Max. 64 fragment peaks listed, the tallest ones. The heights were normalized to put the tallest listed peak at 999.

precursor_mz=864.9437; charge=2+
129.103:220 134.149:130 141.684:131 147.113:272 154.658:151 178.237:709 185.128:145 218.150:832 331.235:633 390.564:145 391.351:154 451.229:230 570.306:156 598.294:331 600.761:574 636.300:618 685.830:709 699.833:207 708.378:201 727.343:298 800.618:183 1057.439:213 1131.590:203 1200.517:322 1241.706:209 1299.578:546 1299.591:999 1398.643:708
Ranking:
  LAEHFEKDDDVVIAK - secure
Formula: C77H121N19O26 | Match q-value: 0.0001 | Organism: Trichoplusia ni | Neutral mass: 1727.873 Da | Stretches of unproven order: L1-A2, E3-H4, K7-D10
Matched peaks: 1299.591 [b11]; 218.150 [y2]; 1398.643 [b12]; 331.235 [y3]; 600.761 [b10++]; 598.294 [b5]; 1200.517 [b10]; 727.343 [b6]; 147.113 [y1]; 451.229 [b4]; 129.103 [y1-H2O]; 699.833 [b12++]; 1131.590 [y10]; 570.306 [a5]; 185.128 [b2]

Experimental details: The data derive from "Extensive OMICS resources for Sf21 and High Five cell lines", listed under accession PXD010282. The study covers Spodoptera frugiperda and Trichoplusia ni. Recorded for this sample: strain: High Five; material: cells; extract: tryptic peptides, high pH reversed-phase prefractionated; method: MaxQuant Andromeda peak list, HCD FTMS. Proteins were proteolysed with trypsin. Fragment peaks have been charge-reduced to 1+ wherever their charge could be determined.